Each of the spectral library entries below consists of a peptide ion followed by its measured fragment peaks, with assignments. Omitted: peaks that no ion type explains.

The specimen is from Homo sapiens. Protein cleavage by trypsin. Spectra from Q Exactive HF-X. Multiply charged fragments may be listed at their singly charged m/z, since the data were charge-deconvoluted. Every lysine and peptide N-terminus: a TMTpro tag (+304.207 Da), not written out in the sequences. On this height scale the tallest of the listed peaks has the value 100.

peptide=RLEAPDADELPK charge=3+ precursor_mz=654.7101
213.087 5 internal-PD
305.214 13 cleaved tag
387.236 11 y4-NH3²⁺
399.151 5 internal-PDAD
451.320 31 y1
548.374 100 y2
661.458 5 y3
675.447 4 a3
686.417 7 b3-NH3
703.443 15 b3
757.453 12 b4-NH3
986.560 52 b6
1155.602 4 b8-NH3
1172.625 92 b8
1273.672 29 a9
1301.667 73 b9
1386.757 17 a10
1414.750 15 b10
Confidence: 99%

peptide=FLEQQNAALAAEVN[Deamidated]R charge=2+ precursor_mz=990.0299
158.093 7 y1-NH3
175.119 78 y1
273.119 8 y2-NH3
305.214 19 cleaved tag
389.214 18 y3
424.288 23 a1
452.283 56 b1
565.368 26 b2
589.295 9 y5
660.332 13 y6
694.410 29 b3
773.416 9 y7
822.467 15 b4
844.453 14 y8
915.491 15 y9
950.529 8 b5
1029.533 16 y10
1064.567 9 b6
1135.606 38 b7
1157.590 14 y11
1206.643 19 b8
1268.625 12 y12-NH3
1285.651 30 y12
1319.727 8 b9
1414.693 26 y13
1527.777 32 y14
1979.052 100 precursor
Confidence: 99%